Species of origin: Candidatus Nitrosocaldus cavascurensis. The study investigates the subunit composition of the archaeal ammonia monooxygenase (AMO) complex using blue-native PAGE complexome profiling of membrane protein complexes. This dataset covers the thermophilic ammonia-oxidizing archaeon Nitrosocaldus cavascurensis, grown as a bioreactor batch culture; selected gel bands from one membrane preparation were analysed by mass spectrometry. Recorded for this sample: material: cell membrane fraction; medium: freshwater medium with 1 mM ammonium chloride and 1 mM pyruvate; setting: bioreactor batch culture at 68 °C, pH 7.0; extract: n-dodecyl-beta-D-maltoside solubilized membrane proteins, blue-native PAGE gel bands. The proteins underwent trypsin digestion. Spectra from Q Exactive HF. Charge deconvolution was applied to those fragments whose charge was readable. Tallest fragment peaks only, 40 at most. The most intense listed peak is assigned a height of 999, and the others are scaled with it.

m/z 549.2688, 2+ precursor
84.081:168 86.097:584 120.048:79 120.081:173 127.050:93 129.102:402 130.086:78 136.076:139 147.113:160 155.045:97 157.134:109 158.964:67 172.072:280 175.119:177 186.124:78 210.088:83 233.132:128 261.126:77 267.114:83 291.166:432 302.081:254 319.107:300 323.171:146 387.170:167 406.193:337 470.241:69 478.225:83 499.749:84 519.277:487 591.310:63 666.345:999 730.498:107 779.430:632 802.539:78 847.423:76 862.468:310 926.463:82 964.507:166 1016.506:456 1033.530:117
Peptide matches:
1. GNM(ox)LFLN(deam)GSK: 99%
Modified residues: oxidation on M3 and deamidation on N7 | Chemical formula: C47H76N12O16S | Precursor mass error: +0.7 ppm | Matched intensity: 70% | Cleavages seen: 7 of 9 | Protein: Putative archaeosortase/exosortase family protein (NCAV_1204, A0A2K5ARU3) | Residues: 194-203 | Precursor neutral mass: 1096.523 Da | Stretches of unproven order: G1-N2, G8-S9
Fragment assignments: 666.35 -> y_6, 779.43 -> y_7, 86.10 -> Imm-L/I, 519.28 -> y_5, 291.17 -> y_3, 129.10 -> y_1-H2O, 406.19 -> y_4, 862.47 -> y_8-CH4SO, 319.11 -> b_3, 172.07 -> b_2, 302.08 -> b_3-NH3, 120.08 -> Imm-F, 84.08 -> Imm-K-NH3, 147.11 -> y_1, 233.13 -> int M(ox)L-CO, 155.05 -> b_2-NH3, 926.46 -> y_8, 130.09 -> y_1-NH3, 261.13 -> int M(ox)L